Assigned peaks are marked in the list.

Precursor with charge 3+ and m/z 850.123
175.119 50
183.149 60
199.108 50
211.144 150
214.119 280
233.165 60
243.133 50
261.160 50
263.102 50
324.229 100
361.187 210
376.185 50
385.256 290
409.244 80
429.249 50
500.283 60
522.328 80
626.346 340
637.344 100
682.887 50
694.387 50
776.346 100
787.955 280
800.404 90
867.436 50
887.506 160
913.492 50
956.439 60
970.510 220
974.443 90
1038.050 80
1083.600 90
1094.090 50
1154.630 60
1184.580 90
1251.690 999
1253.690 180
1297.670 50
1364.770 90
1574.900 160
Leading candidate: no reliable match
Neutral mass: 2547.347 Da

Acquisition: Taxon: Mus musculus. Conditions of this sample: material: brain. Digestion: trypsin. Which instrument? Q Exactive.